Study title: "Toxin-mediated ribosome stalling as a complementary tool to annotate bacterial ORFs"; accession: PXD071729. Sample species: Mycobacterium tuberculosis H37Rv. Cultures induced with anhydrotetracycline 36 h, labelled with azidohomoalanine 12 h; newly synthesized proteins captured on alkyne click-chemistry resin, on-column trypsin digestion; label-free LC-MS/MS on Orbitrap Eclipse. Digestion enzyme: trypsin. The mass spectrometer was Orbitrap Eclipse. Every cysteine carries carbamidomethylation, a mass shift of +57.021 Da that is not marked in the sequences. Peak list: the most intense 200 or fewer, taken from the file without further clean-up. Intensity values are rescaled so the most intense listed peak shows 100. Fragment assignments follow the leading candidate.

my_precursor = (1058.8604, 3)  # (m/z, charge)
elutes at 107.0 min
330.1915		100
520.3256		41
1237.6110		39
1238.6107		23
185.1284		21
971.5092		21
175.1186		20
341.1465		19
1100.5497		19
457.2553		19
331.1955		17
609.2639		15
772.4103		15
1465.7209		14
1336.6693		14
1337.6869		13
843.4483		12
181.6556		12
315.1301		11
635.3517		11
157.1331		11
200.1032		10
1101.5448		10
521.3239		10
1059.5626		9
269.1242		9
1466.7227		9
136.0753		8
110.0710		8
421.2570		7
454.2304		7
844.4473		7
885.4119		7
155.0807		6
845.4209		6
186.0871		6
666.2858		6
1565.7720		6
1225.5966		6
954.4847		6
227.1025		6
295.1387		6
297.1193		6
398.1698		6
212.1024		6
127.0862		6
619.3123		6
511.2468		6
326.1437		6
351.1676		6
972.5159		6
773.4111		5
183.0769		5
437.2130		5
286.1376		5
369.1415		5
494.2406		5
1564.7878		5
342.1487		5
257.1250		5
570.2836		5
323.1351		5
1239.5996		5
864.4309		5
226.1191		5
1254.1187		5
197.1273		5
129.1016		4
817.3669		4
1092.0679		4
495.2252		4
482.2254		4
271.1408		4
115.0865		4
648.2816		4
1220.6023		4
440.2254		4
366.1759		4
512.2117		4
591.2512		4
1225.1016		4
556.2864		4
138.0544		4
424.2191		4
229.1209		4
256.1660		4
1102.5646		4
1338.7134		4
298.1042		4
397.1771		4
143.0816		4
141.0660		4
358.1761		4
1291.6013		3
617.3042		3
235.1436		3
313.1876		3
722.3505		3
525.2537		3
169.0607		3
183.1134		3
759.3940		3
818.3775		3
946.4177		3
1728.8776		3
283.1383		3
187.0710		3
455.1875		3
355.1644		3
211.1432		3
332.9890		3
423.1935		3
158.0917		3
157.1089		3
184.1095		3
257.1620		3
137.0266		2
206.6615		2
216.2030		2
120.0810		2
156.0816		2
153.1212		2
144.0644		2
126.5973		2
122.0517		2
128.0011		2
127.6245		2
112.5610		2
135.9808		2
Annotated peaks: 520.3256 [y4+], 1237.6110 [y10+], 1238.6107 [y10+ 13C], 185.1284 [b2+], 971.5092 [y8+], 175.1186 [y1+], 341.1465 [internal-PAGD], 1100.5497 [y9+], 772.4103 [y6+], 1465.7209 [y12+], 1336.6693 [y11+], 843.4483 [y7+], 315.1301 [internal-QGE], 635.3517 [y5+], 157.1331 [a2+], 1101.5448 [y9+ 13C], 521.3239 [y4+ 13C], 269.1242 [internal-GPGG], 1466.7227 [y12+ 13C], 136.0753 [immonium Y], 110.0710 [immonium H], 421.2570 [y3+], 454.2304 [internal-PAGDL], 844.4473 [y7+ 13C], 1225.5966 [y23++ 13C], 954.4847 [y8-NH3+], 297.1193 [internal-QGE-H2O], 212.1024 [internal-GPG], 619.3123 [y10++], 972.5159 [y8+ 13C], 773.4111 [y6+ 13C], 437.2130 [internal-PGGGPA], 286.1376 [internal-GEV], 1564.7878 [y13+], 342.1487 [internal-PAGD 13C], 257.1250 [internal-AQG], 570.2836 [b6+], 864.4309 [y14++], 226.1191 [internal-GPA], 271.1408 [internal-AAQ], 366.1759 [internal-EVH], 1225.1016 [y23++], 424.2191 [b5-NH3+], 256.1660 [b3+], 283.1383 [internal-GGPA], 158.0917 [y1-NH3+], 157.1089 [y1-H2O+], 257.1620 [y2-NH3+], 120.0810 [immonium F]
Possible identities:
1) LAAQGEVGPGGGPAGDLYVEVHEQAHDVFVR, probability 99%
Mods: none
Molecular formula: C140H212N40O45
Precursor mass error: +2.0 ppm
Share of listed intensity explained: 50%
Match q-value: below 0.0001
Source protein: Chaperone protein DnaJ 2 (dnaJ2, P9WNV7)
Residues: 233-263
Observed mass: 3173.559 Da
Order not fixed by the main ion series: L1-A2, Q4-E6, V7-G8, P9-L17, F29-V30